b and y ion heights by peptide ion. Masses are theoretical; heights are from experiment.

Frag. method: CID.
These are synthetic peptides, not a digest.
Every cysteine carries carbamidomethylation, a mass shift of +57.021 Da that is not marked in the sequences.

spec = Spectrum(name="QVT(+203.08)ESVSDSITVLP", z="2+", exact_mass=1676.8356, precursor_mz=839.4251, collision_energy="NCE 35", mz=np.array([1562.780, 1450.716, 1449.696, 1350.627, 1249.579, 1049.463, 831.446, 661.304, 629.387]), i=np.array([18, 36, 100, 18, 27, 9, 18, 9, 9]), ann=["b13+", "y12+", "b12+", "b11+", "b10+", "b8+", "y8+", "b4+", "y6+"])

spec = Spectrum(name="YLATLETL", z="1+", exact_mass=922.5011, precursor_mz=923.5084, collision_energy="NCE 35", mz=np.array([792.414, 691.366, 647.361, 576.324, 562.324, 475.276, 449.239, 362.192, 348.192, 277.155]), i=np.array([96, 100, 23, 23, 48, 4, 15, 4, 4, 2]), ann=["b7+", "b6+", "y6+", "y5+", "b5+", "y4+", "b4+", "y3+", "b3+", "b2+"])

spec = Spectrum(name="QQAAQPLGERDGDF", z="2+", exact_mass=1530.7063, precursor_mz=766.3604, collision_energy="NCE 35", mz=np.array([1275.596, 1204.559, 1133.522, 1079.559, 1005.464, 923.458, 908.411, 795.327, 738.305, 737.394, 702.331, 683.821, 638.302, 626.307, 609.263, 602.783, 597.797, 567.265, 540.283, 527.257, 503.235, 454.709, 399.199, 328.162, 257.124]), i=np.array([9, 5, 8, 1, 100, 2, 2, 23, 9, 5, 2, 11, 3, 1, 12, 3, 4, 2, 1, 6, 2, 1, 4, 2, 1]), ann=["y12+", "y11+", "y10+", "b10+", "y9+", "b9+", "y8+", "y7+", "y6+", "b7+", "y13++", "b13++", "y12++", "b12++", "y5+", "y11++", "b11++", "y10++", "b10++", "b5+", "y9++", "y8++", "b4+", "b3+", "b2+"])

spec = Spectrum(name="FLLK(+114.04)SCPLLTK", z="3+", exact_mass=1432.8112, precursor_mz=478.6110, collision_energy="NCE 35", mz=np.array([863.444, 818.444, 731.412, 703.414, 644.360, 643.879, 616.382, 593.836, 587.337, 571.381, 537.294, 530.795, 432.226, 409.726, 374.244, 366.210, 361.245, 352.211, 308.694, 286.194, 261.160, 248.160, 147.113]), i=np.array([5, 4, 4, 2, 4, 4, 11, 1, 100, 75, 3, 14, 33, 13, 7, 7, 14, 3, 5, 19, 20, 5, 1]), ann=["b6+", "y7+", "y6+", "b5+", "b10++", "y10++", "b4+", "b9++", "y9++", "y5+", "b8++", "y8++", "b6++", "y7++", "b3+", "y6++", "y3+", "b5++", "b4++", "y5++", "b2+", "y2+", "y1+"])

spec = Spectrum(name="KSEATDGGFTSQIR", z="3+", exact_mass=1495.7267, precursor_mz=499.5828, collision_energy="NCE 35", mz=np.array([994.448, 893.400, 865.453, 751.410, 746.332, 689.310, 684.823, 661.815, 641.307, 632.289, 605.273, 604.341, 576.786, 541.267, 517.262, 503.294, 490.743, 447.204, 433.230, 416.262, 404.719, 376.208, 373.669, 345.177, 316.648, 302.674, 288.203, 259.134, 252.150, 216.134, 175.119, 173.092]), i=np.array([4, 34, 2, 5, 34, 9, 38, 41, 3, 18, 99, 100, 5, 20, 9, 4, 33, 74, 45, 40, 4, 23, 10, 9, 1, 57, 54, 1, 7, 6, 19, 1]), ann=["b10+", "b9+", "y8+", "y6+", "b8+", "b7+", "y13++", "b13++", "y12++", "b6+", "b12++", "y5+", "y11++", "y10++", "b5+", "y4+", "y9++", "b9++", "y8++", "y3+", "y7++", "y6++", "b8++", "b3+", "b6++", "y5++", "y2+", "b5++", "y4++", "b2+", "y1+", "b3++"])